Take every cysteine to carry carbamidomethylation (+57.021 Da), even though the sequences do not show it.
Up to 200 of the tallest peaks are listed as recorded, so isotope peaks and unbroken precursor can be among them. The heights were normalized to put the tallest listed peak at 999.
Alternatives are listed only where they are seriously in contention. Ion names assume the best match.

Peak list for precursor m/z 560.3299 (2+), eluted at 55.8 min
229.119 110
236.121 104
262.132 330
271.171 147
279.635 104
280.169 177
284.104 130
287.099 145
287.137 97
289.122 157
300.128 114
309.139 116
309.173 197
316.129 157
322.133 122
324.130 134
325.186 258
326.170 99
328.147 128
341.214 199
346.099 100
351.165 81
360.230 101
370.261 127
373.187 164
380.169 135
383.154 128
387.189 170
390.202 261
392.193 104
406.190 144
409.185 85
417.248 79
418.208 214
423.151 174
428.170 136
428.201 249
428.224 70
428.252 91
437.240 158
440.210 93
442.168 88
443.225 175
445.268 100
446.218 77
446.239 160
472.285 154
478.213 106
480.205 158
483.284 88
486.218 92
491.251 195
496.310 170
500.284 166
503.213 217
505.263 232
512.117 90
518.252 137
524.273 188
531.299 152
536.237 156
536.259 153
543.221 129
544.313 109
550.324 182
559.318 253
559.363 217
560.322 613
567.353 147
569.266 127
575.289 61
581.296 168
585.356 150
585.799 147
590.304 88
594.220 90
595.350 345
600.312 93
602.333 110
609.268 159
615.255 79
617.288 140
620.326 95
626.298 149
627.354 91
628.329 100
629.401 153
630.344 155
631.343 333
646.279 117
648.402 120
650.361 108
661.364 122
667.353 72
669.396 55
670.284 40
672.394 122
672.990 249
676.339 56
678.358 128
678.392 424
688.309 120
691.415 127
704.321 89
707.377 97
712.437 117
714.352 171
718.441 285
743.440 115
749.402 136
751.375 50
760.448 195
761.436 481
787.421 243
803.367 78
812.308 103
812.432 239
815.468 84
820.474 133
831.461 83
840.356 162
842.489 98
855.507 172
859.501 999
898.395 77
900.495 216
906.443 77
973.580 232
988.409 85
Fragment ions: none
Suggested sequence: no reliable match
Precursor neutral mass: 1118.645 Da

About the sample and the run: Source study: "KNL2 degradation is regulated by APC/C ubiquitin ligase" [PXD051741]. The sample derives from Arabidopsis thaliana. GS-tagged KNL2 was affinity-purified on IgG magnetic beads from PSB-D cell extracts, separated by SDS-PAGE, and the gel lanes were sliced and digested in-gel with trypsin. Peptides were run on a C18 nanoLC coupled to a maXis plus UHR-QTOF with DDA and CID. Protease used: trypsin. Instrument used: maXis.